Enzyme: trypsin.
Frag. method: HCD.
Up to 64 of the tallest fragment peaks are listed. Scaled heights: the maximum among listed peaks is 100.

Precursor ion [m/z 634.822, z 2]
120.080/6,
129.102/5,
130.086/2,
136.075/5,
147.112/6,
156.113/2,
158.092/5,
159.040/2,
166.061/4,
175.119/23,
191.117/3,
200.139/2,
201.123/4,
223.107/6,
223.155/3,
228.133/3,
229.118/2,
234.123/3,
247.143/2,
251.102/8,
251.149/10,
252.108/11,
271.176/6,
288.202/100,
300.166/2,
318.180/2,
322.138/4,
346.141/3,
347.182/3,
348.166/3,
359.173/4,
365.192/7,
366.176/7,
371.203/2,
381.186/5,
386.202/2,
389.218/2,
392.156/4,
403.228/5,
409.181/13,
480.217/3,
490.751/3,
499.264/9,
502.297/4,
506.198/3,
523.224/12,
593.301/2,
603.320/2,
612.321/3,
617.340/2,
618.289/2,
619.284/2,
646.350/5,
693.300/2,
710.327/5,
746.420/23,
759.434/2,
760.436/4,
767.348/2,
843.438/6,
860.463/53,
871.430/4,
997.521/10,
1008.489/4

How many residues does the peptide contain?
The peptide has 10 residues.

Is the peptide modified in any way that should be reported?
Yes, report carbamylation on the N-terminus.

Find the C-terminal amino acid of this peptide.
Arginine, i.e. R.

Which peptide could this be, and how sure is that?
{"[Carbamyl]-DLHNLMVDLR": "99%"}

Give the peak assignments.
y1 at 175.119; y2 at 288.202; y3 at 403.228; y4 at 502.297; y6 at 746.420; y7 at 860.463; y8 at 997.521; y8²⁺ at 499.264; b1 at 159.040; b3 at 409.181; b4 at 523.224; b6 at 767.348; y1-NH3 at 158.092; y2-NH3 at 271.176; y3-NH3 at 386.202; y7-NH3 at 843.438; y8-NH3²⁺ at 490.751; b4-NH3 at 506.198; b5-NH3 at 619.284; a3 at 381.186; int NL-CO at 200.139; int DL-CO at 201.123; int LH-CO at 223.155; int NL at 228.133; int DL at 229.118; int LH at 251.149; int HN at 252.108; int MVD at 346.141; int NLM at 359.173; int LHN at 365.192